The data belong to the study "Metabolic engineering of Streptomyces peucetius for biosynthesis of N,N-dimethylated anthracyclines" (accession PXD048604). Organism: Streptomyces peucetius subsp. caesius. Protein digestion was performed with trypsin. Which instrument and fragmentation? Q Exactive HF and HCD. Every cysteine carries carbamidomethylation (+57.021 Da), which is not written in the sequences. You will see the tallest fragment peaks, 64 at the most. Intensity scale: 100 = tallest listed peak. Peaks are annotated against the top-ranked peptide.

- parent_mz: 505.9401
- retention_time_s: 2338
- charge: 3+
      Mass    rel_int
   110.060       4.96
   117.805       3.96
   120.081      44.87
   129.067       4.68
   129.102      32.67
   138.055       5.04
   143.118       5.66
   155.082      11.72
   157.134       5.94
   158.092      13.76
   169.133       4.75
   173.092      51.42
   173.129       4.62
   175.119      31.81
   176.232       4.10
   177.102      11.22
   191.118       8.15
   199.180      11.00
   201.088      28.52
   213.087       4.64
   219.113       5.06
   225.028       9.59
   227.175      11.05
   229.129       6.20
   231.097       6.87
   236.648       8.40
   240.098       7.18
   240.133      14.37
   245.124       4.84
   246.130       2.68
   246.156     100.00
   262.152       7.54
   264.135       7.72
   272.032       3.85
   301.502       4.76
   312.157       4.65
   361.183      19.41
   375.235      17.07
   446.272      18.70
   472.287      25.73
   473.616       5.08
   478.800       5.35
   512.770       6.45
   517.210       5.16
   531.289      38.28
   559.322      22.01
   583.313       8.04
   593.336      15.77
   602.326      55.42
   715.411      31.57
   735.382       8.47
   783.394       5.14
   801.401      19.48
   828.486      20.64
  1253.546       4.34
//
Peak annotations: 175.119 is y(1) +R | 246.156 is y(2) +A | 361.183 is y(3) +D | 531.289 is y(5) +GI | 602.326 is y(6) +A | 715.411 is y(7) +I | 478.800 is y(9)²⁺ +KL | 201.088 is b(2) +AE | 801.401 is b(7) | 158.092 is y(1)-NH3 | 229.129 is y(2)-NH3 | 783.394 is b(7)-H2O | 512.770 is b(10)-H2O²⁺ | 173.092 is a(2) | 129.067 is AG internal | 199.180 is LI-CO internal | 213.087 is ET-H2O internal | 227.175 is LI internal | 231.097 is ET internal
Proposed sequence: AEETEKLIAGIDAR [near certain]
Mods: none | Calculated monoisotopic mass: 1514.7940 Da | Intensity explained: 54% | Bonds covered: 8 of 13 | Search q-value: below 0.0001 | Order taken from the database: A1-E2, E3-E5, K6-L7, G10-I11